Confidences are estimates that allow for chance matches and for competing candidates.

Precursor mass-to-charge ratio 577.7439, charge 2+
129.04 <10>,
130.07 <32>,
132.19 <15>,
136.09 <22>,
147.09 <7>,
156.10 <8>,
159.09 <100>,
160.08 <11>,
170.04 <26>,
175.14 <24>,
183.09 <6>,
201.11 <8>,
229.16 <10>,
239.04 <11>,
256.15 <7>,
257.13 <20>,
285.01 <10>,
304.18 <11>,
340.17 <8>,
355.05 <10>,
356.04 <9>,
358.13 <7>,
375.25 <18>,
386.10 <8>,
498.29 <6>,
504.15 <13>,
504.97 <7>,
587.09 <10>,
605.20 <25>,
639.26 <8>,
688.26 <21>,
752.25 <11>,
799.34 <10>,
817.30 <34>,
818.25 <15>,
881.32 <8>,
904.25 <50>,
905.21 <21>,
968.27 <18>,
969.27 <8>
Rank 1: WSEM(+15.99)TEAER 99%
Formula: C47H71N13O19S; Monoisotopic mass: 1153.4710 Da; Precursor mass error: +2.0 ppm; Explained intensity: 24%; Cleavages seen: 7 of 8; Protein match: Ciliary neurotrophic factor (Cntf, P51642); Location: 64-72; Taxon: Mus musculus; Precursor neutral mass: 1153.473 Da
Ion assignments:
129.04 <10> unknown,
130.07 <32> unknown,
132.19 <15> unknown,
136.09 <22> unknown,
147.09 <7> unknown,
156.10 <8> unknown,
159.09 <100> unknown,
160.08 <11> unknown,
170.04 <26> unknown,
175.14 <24> y1,
183.09 <6> unknown,
201.11 <8> unknown,
229.16 <10> unknown,
239.04 <11> unknown,
256.15 <7> b2-H2O,
257.13 <20> unknown,
285.01 <10> unknown,
304.18 <11> y2,
340.17 <8> unknown,
355.05 <10> unknown,
356.04 <9> unknown,
358.13 <7> y3-NH3,
375.25 <18> y3 or a3,
386.10 <8> b3-NH3,
498.29 <6> unknown,
504.15 <13> y4,
504.97 <7> unknown,
587.09 <10> unknown,
605.20 <25> y5,
639.26 <8> unknown,
688.26 <21> unknown,
752.25 <11> y6,
799.34 <10> unknown,
817.30 <34> unknown,
818.25 <15> unknown,
881.32 <8> y7,
904.25 <50> unknown,
905.21 <21> unknown,
968.27 <18> y8,
969.27 <8> y8 iso1

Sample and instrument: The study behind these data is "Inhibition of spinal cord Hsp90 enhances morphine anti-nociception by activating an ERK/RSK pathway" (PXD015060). The sample was prepared from Mus musculus. The sample: material: spinal cord lysate; extract: SDS-PAGE gel slice, in-gel trypsin digest. The spectra were recorded on Orbitrap Fusion Lumos. Low-resolution MS/MS; allow 0.5 m/z on fragment masses.